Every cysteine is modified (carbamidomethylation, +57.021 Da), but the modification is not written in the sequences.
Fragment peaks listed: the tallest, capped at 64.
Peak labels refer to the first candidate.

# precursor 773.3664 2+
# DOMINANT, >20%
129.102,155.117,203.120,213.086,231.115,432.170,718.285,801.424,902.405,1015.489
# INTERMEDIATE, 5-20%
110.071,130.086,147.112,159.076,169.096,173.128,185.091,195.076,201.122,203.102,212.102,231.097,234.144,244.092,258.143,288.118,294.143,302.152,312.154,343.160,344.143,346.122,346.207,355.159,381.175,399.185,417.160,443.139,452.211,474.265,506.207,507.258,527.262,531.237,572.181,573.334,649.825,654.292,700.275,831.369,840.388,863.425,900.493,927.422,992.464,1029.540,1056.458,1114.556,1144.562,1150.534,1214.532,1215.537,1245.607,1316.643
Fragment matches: y1+ (147.112), y4+ (506.207), y6+ (718.285), y7+ (831.369), y8+ (902.405), y9+ (1015.489), y10+ (1114.556), b4+ (432.170), b5+ (531.237), y1-H2O+ (129.102), y1-NH3+ (130.086), y2-H2O+ (258.143), y6-H2O+ (700.275), int. NEV (343.160), int. PDDD (443.139), int. PDDDE (572.181)
First choice: TSNEVIAIPDDDEK
Confidence: almost certain
Mods: none
Calculated monoisotopic mass: 1544.7206 Da
Precursor mass error: -1.5 ppm
Share of listed intensity explained: 34%
Cleavages seen: 7 of 13
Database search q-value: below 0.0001
Protein: Chromodomain helicase DNA binding protein 4a (CHD4, A0A671W9K3)
Location: 1589-1602
Order taken from the database: T1-E4, P9-D10, D11-E13
Likely co-fragmented peptide: VMATDEVPMVQAQK (2+), giving b2+ (231.115), b3+ (302.152), y3+ (346.207), y4+ (474.265), y5+ (573.334), y7+ (801.424), y8+ (900.493), y9+ (1029.540), y10+ (1144.562), y11+ (1245.607), y12+ (1316.643)

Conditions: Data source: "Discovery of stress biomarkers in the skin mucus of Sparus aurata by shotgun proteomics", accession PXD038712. Taxonomy: Sparus aurata. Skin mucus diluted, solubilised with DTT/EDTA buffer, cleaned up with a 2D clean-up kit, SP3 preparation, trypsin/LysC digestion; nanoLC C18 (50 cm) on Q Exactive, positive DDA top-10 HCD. Experimental condition: material: skin mucus; treatment: hypoxia. Digestion of the proteins employed trypsin. Mass spectrometer: Q Exactive.